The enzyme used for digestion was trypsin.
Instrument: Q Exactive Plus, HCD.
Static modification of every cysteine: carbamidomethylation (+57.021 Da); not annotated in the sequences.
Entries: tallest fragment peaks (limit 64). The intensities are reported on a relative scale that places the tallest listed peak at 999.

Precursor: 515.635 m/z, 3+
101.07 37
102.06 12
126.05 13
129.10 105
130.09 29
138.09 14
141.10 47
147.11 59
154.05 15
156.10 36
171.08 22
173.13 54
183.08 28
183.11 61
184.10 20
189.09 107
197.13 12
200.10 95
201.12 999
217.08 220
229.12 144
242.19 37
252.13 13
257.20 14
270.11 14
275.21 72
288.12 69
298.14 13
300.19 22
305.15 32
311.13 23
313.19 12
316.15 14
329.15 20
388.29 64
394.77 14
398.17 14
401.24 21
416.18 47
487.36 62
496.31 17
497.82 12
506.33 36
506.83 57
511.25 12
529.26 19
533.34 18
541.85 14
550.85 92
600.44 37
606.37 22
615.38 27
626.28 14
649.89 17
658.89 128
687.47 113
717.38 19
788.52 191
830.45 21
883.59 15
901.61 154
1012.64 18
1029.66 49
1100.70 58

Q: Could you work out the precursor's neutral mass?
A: Mass (neutral) 1543.883 Da, computed as (m/z − 1.00728) × 3.

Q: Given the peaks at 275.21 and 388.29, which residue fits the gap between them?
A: Gap 113.08: leucine or isoleucine (L/I), residue mass 113.08.

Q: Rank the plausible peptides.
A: DLSEAQLTSIVLKK
ID confidence: high, 99%
Not ruled out: none close

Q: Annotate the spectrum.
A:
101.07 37 immonium Q
102.06 12 immonium E
126.05 13 unknown
129.10 105 y1-H2O
130.09 29 y1-NH3
138.09 14 unknown
141.10 47 unknown
147.11 59 y1
154.05 15 unknown
156.10 36 unknown
171.08 22 int TS-H2O
173.13 54 unknown
183.08 28 unknown
183.11 61 unknown
184.10 20 unknown
189.09 107 int TS
197.13 12 unknown
200.10 95 int AQ
201.12 999 a2
217.08 220 int SE
229.12 144 b2
242.19 37 int LK
252.13 13 unknown
257.20 14 y2-H2O
270.11 14 int SEA-H2O
275.21 72 y2
288.12 69 int SEA
298.14 13 b3-H2O
300.19 22 int SIV
305.15 32 unknown
311.13 23 int EAQ-H2O
313.19 12 int AQL
316.15 14 b3
329.15 20 int EAQ
388.29 64 y3
394.77 14 y7++
398.17 14 unknown
401.24 21 int TSIV
416.18 47 int SEAQ
487.36 62 y4
496.31 17 unknown
497.82 12 unknown
506.33 36 y9-H2O++
506.83 57 y9-NH3++
511.25 12 unknown
529.26 19 unknown
533.34 18 unknown
541.85 14 y10-H2O++
550.85 92 y10++
600.44 37 y5
606.37 22 y11-H2O++
615.38 27 y11++
626.28 14 b6-H2O
649.89 17 y12-H2O++
658.89 128 y12++
687.47 113 y6
717.38 19 unknown
788.52 191 y7
830.45 21 unknown
883.59 15 y8-H2O
901.61 154 y8
1012.64 18 y9-NH3
1029.66 49 y9
1100.70 58 y10

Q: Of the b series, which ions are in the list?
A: b2 and b3.

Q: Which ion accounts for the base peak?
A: The signal at m/z 201.12 corresponds to a2, namely the first 2 residues (DL), charge 1+, minus CO.

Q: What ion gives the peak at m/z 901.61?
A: m/z 901.61: y8, the last 8 residues (LTSIVLKK), charge 1+.